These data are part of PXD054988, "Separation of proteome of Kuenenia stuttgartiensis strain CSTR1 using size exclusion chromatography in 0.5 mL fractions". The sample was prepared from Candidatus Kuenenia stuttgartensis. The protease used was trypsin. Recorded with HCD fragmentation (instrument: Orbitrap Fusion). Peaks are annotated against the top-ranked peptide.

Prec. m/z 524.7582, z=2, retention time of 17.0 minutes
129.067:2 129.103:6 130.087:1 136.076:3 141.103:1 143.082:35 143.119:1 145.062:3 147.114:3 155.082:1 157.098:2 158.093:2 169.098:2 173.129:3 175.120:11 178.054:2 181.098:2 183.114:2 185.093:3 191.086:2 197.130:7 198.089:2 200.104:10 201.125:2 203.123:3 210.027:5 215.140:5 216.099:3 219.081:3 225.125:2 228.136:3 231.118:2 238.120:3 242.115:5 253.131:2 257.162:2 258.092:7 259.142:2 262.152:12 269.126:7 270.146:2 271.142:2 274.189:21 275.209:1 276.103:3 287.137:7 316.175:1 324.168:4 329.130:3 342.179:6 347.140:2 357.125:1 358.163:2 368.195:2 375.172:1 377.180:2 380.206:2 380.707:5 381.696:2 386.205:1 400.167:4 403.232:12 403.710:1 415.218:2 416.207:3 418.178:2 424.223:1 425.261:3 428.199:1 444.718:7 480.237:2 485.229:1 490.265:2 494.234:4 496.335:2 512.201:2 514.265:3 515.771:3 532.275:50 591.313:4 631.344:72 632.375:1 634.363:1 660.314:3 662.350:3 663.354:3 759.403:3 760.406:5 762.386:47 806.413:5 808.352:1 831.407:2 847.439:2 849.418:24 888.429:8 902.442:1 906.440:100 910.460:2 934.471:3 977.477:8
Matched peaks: 175.120 y1; 274.189 y2; 403.232 y3; 532.275 y4; 631.344 y5; 316.175 y5²⁺; 762.386 y6; 381.696 y6²⁺; 849.418 y7; 906.440 y8; 977.477 y9; 143.082 b2; 200.104 b3; 287.137 b4; 418.178 b5; 158.093 y1-NH3; 257.162 y2-NH3; 386.205 y3-NH3; 514.265 y4-H2O; 831.407 y7-H2O; 416.207 y7-H2O²⁺; 888.429 y8-H2O; 444.718 y8-H2O²⁺; 480.237 y9-H2O²⁺; 269.126 b4-H2O; 400.167 b5-H2O; 259.142 a4; 129.067 AG internal; 145.062 GS internal; 191.086 SM-CO internal; 198.089 AGS-H2O internal; 203.123 MV-CO internal; 216.099 AGS internal; 219.081 SM internal; 231.118 MV internal; 258.092 GSM-H2O internal; 276.103 GSM internal; 347.140 AGSM internal; 358.163 VEE internal; 375.172 GSMV internal
Ranking:
#1 AAGSMVEEVR [0.99]
Modified residues: none
Molecular formula: C42H73N13O16S
Calculated monoisotopic mass: 1047.5019 Da
Mass error: -0.0 ppm
Bonds covered: 9 of 9
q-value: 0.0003
Source protein: Putative K(+)-stimulated pyrophosphate-energized sodium pump (ppa, Q1PZR6)
Location: 637-646
Protein's organism: Kuenenia stuttgartiensis
Neutral mass: 1047.502 Da